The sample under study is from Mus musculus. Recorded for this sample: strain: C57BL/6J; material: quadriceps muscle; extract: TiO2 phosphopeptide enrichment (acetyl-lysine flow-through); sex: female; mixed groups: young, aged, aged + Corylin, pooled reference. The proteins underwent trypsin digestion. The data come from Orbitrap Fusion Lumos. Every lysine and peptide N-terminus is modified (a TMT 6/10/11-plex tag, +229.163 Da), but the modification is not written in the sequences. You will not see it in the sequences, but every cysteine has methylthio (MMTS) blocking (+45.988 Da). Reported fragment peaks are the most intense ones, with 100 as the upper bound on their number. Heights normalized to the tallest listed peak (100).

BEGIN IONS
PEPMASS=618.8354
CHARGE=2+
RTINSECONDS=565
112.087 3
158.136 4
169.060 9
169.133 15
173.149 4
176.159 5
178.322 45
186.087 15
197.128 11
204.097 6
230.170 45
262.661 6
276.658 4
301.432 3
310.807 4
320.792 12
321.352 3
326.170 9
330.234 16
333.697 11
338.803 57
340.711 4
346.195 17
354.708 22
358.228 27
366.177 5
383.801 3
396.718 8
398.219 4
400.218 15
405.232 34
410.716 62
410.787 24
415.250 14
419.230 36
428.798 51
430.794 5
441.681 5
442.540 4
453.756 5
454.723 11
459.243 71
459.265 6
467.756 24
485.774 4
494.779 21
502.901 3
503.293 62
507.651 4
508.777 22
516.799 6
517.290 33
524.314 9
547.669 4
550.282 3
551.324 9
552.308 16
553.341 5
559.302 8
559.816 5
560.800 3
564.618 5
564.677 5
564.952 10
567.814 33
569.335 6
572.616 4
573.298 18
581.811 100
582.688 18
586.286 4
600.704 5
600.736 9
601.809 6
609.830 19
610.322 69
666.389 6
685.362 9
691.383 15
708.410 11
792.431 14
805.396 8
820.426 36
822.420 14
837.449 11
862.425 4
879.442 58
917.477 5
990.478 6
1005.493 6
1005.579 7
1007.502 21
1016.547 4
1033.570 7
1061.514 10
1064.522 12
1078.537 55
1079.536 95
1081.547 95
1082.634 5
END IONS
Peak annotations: {"459.243": "b6-NH3++", "610.322": "precursor-NH3++", "410.716": "b5-NH3++", "879.442": "y8+", "230.170": "tag ion", "820.426": "b5-NH3+", "419.230": "b5++", "517.290": "b7++", "358.228": "b1+", "467.756": "b6++", "354.708": "b4++", "508.777": "b7-NH3++", "609.830": "precursor-H2O++", "346.195": "b4-NH3++", "552.308": "b3+", "330.234": "a1+", "186.087": "y2-H2O+", "691.383": "b4-NH3+", "400.218": "y4+", "822.420": "y7+", "415.250": "b2+", "708.410": "b4+", "837.449": "b5+", "685.362": "y6+", "524.314": "a3+", "326.170": "internal-EPV", "805.396": "y7-NH3+", "1005.579": "a7+", "1033.570": "b7+", "204.097": "y2+", "917.477": "b6-NH3+", "1016.547": "b7-NH3+", "398.219": "b2-NH3+", "112.087": "immonium R-NH3"}
Suggested sequence: QGHREPVQG, very strong, 99%
Modifications: only the fixed ones
Molecular formula: C49[13C]4H86N17[15N]O16
Calculated monoisotopic mass: 1235.6574 Da
Mass error: -0.9 ppm
Intensity explained: 41%
Cleavages seen: 7 of 8
Precursor neutral mass: 1235.656 Da